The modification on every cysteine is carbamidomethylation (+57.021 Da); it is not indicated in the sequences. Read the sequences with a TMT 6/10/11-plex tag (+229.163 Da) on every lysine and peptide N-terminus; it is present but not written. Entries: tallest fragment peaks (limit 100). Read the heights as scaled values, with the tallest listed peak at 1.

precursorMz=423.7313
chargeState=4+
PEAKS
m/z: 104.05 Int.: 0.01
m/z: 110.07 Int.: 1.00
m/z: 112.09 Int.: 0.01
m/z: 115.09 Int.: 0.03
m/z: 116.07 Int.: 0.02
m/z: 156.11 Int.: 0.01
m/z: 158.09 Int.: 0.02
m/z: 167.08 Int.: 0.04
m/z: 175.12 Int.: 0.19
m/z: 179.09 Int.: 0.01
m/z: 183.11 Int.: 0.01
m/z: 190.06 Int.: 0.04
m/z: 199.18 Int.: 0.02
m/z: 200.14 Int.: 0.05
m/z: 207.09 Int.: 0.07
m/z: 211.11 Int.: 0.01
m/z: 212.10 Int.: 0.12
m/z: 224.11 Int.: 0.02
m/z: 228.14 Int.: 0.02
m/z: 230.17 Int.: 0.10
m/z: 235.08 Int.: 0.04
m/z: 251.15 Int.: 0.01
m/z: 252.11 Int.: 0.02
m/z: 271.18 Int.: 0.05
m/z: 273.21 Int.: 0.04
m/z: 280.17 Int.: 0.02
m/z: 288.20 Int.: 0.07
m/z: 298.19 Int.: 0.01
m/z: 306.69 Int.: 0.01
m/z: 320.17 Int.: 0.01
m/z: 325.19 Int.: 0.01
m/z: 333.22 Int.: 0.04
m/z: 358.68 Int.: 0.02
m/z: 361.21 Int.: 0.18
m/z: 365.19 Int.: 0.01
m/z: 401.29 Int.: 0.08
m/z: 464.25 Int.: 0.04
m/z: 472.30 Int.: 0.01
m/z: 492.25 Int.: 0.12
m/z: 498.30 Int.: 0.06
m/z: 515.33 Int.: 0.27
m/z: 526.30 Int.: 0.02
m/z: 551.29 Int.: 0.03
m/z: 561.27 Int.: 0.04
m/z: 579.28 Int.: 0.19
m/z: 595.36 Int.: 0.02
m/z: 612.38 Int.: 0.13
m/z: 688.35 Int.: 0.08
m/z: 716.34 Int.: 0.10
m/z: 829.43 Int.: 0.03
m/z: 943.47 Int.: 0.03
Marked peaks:
y1+	175.12
y2+	288.20
y3+	401.29
y4+	515.33
y5+	612.38
y5++	306.69
b1+	361.21
b2+	492.25
b3+	579.28
b4+	716.34
b4++	358.68
b5+	829.43
b6+	943.47
y1-NH3+	158.09
y2-NH3+	271.18
y4-NH3+	498.30
y5-NH3+	595.36
y5-NH3++	298.19
b3-H2O+	561.27
a1+	333.22
a2+	464.25
a3+	551.29
a4+	688.35
internal LN-CO	200.14
internal PN	212.10
internal NH-CO	224.11
internal LN	228.14
internal HL	251.15
internal NH	252.11
internal PNI	325.19
internal HLN	365.19
imm(M)	104.05
imm(H)	110.07
imm(R-NH3)	112.09
whole tag	230.17
Candidate peptides:
- MMSHLNHPNIIR: 0.99
Chemical formula: C70[13C]4H123N22[15N]O18S2 | Mass error: -0.1 ppm | Protein match: Mitogen-activated protein kinase kinase kinase 1 (MAP3K1, Q13233) | Protein's organism: Homo sapiens | Order taken from the database: none

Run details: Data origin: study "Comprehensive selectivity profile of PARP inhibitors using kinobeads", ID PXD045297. Taxon: Homo sapiens. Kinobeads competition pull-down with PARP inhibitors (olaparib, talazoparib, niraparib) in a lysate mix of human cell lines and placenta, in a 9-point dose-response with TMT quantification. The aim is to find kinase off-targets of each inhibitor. Sample details: material: lysate mix of HEK293, K-562, HepG2 cells and placenta; method: kinobeads pull-down, TMT labelled. The proteins had been digested by trypsin.